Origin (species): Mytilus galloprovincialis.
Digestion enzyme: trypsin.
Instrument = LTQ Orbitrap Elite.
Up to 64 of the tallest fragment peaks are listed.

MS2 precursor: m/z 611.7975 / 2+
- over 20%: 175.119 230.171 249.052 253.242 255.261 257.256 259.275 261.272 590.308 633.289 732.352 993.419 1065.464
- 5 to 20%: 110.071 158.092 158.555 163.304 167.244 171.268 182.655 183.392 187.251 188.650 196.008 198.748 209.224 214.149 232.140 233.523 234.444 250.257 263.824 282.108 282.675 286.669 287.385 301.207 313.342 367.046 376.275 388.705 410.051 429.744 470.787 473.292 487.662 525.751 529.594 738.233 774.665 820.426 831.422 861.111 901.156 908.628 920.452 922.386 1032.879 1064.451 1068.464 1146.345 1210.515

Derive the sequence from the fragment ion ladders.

The neutral mass calculated from the precursor m/z 611.7975 and charge 2+ is 1221.580 Da.

y series, C-terminal end first, starting from the mass of water plus a proton (19.018):
y1 175.119: +156.101 = R
y2 232.140: +57.021 = G
y 590.308: +358.168 = unidentified residues
y 922.386: +332.078 = unidentified residues
Delta mass, final y ion to intact peptide (MH+): 300.20 = A with the terminal +229.16

The b ladder begins at 1.007 (a proton) and is read from the N-terminus:
b1 301.207: +300.200 = A with the terminal +229.16
b 633.289: +332.082 = unidentified residues
b 732.352: +99.063 = V
b 831.422: +99.070 = V
Delta (MH+ - H2O - last b): 373.16 = unidentified residues

From b 831.422, y 232.140 and the neutral mass: 160.03 = C(+57.02)

Combined: [TMT6plex]-A{332.082}VVC[Carbamidomethyl]GR. These steps give only the mass of each gap.

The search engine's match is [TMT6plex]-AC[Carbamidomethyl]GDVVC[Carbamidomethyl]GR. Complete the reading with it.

C[Carbamidomethyl]GD weighs 332.079, for the gap of 332.082.
Its calculated mass is 1221.580 Da, and the precursor gives 1221.580.

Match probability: 0.99
What each peak is:
ion	m/z
y1-NH3	158.09
y1	175.12
cleaved tag	230.17
y2	232.14
b1	301.21
y5	590.31
b4	633.29
b5	732.35
b6	831.42
y8	922.39